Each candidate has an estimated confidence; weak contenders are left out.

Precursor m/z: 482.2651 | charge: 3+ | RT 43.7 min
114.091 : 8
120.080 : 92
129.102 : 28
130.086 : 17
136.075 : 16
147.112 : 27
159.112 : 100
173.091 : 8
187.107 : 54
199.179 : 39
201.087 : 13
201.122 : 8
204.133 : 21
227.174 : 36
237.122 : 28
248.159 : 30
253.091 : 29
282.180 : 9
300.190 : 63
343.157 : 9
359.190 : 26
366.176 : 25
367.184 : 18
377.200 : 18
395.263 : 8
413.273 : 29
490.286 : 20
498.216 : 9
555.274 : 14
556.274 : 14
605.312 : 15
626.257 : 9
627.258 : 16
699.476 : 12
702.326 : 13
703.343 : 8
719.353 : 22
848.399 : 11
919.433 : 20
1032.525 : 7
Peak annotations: 129.102 is y1-H2O, 130.086 is y1-NH3, 147.112 is y1, 159.112 is a2, 173.091 is int AE-CO, 187.107 is b2, 199.179 is int LL-CO, 201.087 is int AE, 227.174 is int LL, 248.159 is y2, 282.180 is b3-H2O, 300.190 is b3, 343.157 is int NDI, 359.190 is y3-H2O, 377.200 is y3, 395.263 is b4-H2O, 413.273 is b4, 490.286 is y4, 605.312 is y5, 702.326 is y6-NH3, 719.353 is y6, 848.399 is y7, 919.433 is y8, 1032.525 is y9
Likeliest peptide: SVLLIAENDIETK, probability 99%
PTMs: none
Formula: C63H109N15O23
Theoretical neutral mass: 1443.7821 Da
Precursor mass error: -5.9 ppm
Bonds covered: 11 of 12
Stretches of unproven order: S1-V2

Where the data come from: Proteolysis: trypsin. The spectra come from Orbitrap Exploris 480, and fragmentation was by HCD.